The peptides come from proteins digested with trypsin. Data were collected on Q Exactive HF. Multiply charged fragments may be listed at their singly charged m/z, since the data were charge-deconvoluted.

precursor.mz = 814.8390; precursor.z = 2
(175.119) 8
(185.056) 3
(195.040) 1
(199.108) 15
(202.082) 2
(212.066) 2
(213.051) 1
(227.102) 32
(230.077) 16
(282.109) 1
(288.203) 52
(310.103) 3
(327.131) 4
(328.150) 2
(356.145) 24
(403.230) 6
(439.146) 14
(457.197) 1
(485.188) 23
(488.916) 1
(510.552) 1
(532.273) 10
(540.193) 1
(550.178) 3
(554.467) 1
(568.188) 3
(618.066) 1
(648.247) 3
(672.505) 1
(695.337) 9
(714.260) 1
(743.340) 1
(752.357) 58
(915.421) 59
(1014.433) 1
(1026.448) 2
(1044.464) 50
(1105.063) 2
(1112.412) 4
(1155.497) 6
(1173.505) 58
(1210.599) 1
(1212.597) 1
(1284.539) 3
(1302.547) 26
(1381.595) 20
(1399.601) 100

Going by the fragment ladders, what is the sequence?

Precursor record: m/z 814.8390 | charge 2+ | neutral mass 1627.663 Da.

y series read C-terminus first; origin at water plus a proton (19.018):
y1 175.119: +156.101 = R
y2 288.203: +113.084 = L/I
y3 403.230: +115.027 = D
y4 532.273: +129.043 = E
y5 695.337: +163.064 = Y
y6 752.357: +57.020 = G
y7 915.421: +163.064 = Y
y8 1044.464: +129.043 = E
y9 1173.505: +129.041 = E
y10 1302.547: +129.042 = E
y11 1399.601: +97.054 = P
Going from the last y ion to the whole peptide (MH+): 229.07 = a gap consistent with D + N

b series, N-terminal end first, starting from the mass of a proton (1.007):
b2 230.077: +229.070 = a gap consistent with D + N
b3 327.131: +97.054 = P
b(n) 714.260: +387.129 = unidentified residues

Putting the steps together: [gap 229.070]PEEEYGYEDLR. This is not a full sequence. I and L are not distinguished.

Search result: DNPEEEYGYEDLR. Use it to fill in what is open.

The gap of 229.070 is DN, calculated 229.070.
Whole peptide: calculated 1627.664 Da, measured 1627.663.

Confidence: 99%
Identified fragments: y(1) = 175.119 | internal-PE-CO = 199.108 | a(2) = 202.082 | b(2)-H2O = 212.066 | b(2)-NH3 = 213.051 | internal-PE = 227.102 | b(2) = 230.077 | y(2) = 288.203 | b(3)-NH3 = 310.103 | b(3) = 327.131 | internal-PEE = 356.145 | y(3) = 403.230 | b(4)-NH3 = 439.146 | internal-PEEE = 485.188 | y(4) = 532.273 | b(5)-NH3 = 568.188 | internal-PEEEY = 648.247 | y(5) = 695.337 | b(6) = 714.260 | y(6) = 752.357 | y(7) = 915.421 | y(8)-H2O = 1026.448 | y(8) = 1044.464 | y(9)-H2O = 1155.497 | y(9) = 1173.505 | y(10)-H2O = 1284.539 | y(10) = 1302.547 | y(11)-H2O = 1381.595 | y(11) = 1399.601